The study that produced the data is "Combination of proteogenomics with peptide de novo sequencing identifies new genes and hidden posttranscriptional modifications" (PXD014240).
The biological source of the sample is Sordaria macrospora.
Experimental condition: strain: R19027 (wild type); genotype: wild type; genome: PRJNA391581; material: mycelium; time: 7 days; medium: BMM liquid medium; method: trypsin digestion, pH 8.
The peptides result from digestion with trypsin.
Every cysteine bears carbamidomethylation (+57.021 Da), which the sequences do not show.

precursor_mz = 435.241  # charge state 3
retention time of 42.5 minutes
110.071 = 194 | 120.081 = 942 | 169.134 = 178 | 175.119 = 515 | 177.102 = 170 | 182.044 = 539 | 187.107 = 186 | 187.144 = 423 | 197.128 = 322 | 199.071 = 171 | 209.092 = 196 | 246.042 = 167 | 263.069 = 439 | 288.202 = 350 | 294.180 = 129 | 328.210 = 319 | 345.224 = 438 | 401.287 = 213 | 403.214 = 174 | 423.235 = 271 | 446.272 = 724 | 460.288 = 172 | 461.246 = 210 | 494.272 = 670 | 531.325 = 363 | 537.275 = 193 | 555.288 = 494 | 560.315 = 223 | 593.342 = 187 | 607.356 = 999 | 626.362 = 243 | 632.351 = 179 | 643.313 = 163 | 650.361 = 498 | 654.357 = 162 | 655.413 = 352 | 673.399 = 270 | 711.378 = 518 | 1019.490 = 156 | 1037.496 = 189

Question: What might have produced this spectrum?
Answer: DVRPSVGFTGLR
Posterior probability: 0.99

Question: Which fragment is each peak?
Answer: 175.12 -> y1, 288.20 -> y2, 345.22 -> y3, 446.27 -> y4, 593.34 -> y5, 650.36 -> y6, 555.29 -> b5, 654.36 -> b6, 711.38 -> b7, 632.35 -> y6-H2O, 177.10 -> b3-H2O++, 537.28 -> b5-H2O, 187.11 -> a2, 626.36 -> a6, 120.08 -> Imm-F

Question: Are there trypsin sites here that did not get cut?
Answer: No.

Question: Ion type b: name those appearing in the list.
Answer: b5, b6 and b7.

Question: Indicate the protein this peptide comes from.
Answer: Uncharacterized protein (SMACR_04227, A0A8S8ZR07), residues 552 to 563.